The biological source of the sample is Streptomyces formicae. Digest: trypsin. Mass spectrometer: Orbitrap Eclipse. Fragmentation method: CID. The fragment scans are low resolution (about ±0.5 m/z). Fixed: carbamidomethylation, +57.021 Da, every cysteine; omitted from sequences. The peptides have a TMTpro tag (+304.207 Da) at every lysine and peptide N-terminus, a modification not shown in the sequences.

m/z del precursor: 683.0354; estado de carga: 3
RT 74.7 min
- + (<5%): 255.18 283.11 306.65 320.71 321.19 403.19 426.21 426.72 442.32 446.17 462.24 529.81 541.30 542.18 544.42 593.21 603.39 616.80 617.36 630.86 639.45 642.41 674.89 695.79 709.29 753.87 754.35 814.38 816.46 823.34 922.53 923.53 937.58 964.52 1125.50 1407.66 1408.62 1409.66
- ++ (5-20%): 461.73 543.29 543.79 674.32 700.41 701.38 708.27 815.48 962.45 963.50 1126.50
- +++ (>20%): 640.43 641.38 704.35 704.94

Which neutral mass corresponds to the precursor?
Applying (m/z − 1.00728) × 3 yields 2046.084 Da.

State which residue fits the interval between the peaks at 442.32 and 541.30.
That is a gap of 98.98, so it matches valine (V) (residue mass 99.07).

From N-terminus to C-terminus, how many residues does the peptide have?
16 residues.

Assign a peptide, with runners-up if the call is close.
HVVPGGAYFDPTVLDR (confidence 0.99)

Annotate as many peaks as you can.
[(640.43, "b(3)"), (704.35, "y(13)²⁺"), (641.38, "b(3) M+1"), (700.41, "y(6)"), (962.45, "y(8)"), (543.29, "b(8)²⁺"), (461.73, "b(7)²⁺"), (815.48, "y(7)"), (674.32, "b(10)²⁺"), (1125.50, "y(9)"), (816.46, "y(7) M+1"), (320.71, "b(3)²⁺"), (541.30, "b(2)"), (442.32, "b(1)"), (616.80, "b(9)²⁺"), (1407.66, "y(13)"), (403.19, "y(3)"), (542.18, "b(2) M+1"), (922.53, "b(7)"), (603.39, "y(5)")]

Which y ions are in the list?
y3, y5, y6, y7, y8, y9 and y13.

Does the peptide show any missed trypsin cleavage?
Missed sites: 0.

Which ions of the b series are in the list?
b1, b2, b3, b7, b8, b9 and b10.

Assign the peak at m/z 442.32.
The signal at m/z 442.32 corresponds to b(1), namely the first residue (H), charge 1+.